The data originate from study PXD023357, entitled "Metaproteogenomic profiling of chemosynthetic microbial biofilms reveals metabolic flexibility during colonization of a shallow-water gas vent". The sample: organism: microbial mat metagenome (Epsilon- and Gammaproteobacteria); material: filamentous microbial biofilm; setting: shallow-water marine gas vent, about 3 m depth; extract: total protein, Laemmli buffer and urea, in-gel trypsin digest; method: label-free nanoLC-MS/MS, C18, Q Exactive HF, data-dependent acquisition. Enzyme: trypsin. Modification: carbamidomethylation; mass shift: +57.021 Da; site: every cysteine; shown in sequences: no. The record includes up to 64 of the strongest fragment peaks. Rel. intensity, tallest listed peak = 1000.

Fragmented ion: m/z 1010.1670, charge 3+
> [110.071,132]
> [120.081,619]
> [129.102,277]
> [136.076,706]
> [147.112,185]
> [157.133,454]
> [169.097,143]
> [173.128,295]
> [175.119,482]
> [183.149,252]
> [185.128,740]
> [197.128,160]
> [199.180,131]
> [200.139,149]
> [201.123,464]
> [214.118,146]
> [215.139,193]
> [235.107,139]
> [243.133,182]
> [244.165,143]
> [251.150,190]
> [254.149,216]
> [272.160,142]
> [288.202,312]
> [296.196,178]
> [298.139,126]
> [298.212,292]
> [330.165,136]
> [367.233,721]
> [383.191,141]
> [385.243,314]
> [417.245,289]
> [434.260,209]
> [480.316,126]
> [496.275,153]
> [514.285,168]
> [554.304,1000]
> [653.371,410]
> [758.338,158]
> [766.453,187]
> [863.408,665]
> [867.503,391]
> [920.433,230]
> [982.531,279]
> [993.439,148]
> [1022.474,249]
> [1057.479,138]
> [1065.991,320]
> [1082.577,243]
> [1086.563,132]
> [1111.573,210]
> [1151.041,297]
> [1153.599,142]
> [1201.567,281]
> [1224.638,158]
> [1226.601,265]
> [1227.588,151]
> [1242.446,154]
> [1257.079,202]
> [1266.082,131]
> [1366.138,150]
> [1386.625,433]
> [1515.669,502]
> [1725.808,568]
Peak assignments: no ion series assigned
Shortlist: unidentified
Neutral mass: 3027.479 Da